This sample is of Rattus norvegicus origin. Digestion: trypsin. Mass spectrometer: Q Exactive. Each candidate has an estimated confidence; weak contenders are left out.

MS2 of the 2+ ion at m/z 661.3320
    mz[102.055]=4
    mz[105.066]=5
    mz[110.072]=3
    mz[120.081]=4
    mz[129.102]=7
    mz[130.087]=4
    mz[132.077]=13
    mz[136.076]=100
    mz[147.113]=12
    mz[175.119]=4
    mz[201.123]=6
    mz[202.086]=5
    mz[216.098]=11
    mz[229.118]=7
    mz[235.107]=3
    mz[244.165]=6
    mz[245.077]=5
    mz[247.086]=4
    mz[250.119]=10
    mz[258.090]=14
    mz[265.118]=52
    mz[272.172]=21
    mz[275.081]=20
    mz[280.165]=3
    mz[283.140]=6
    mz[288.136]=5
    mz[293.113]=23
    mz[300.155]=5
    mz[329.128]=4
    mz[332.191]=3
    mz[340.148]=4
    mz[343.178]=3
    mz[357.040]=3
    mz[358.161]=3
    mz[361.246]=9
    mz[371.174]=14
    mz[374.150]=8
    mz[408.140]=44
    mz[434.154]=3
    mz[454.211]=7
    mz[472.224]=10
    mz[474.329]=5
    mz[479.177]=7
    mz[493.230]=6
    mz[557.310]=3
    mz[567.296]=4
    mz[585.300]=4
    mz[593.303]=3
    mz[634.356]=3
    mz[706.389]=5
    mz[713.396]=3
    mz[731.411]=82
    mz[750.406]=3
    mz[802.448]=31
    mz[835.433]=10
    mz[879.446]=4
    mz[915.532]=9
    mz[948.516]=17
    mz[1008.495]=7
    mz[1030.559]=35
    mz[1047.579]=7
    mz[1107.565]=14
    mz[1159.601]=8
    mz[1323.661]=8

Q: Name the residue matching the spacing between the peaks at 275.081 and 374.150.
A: Gap 99.069: valine (V), residue mass 99.068.

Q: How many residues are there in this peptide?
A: Number of residues: 11.

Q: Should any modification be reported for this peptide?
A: Yes (carbamidomethylation on C2).

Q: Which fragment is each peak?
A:
147.113	y1 +K
332.191	y3 +GQ
593.303	y5 +NF
706.389	y6 +L
835.433	y7 +E
948.516	y8 +I
1047.579	y9 +V
275.081	b2 +NC(cam)
374.150	b3 +V
129.102	y1-H2O
130.087	y1-NH3
1030.559	y9-NH3
247.086	a2
102.055	E immonium
120.081	F immonium

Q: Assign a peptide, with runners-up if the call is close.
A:
1. NC(cam)VIELNFGQK (prob. 99%)
Likely also present: YEDLAPC(cam)ITLK (2+), giving b2 293.113, y3 361.246, b3 408.140, y4 474.329, y5 634.356, y6 731.411, y7 802.448, y8 915.532, y10 1159.601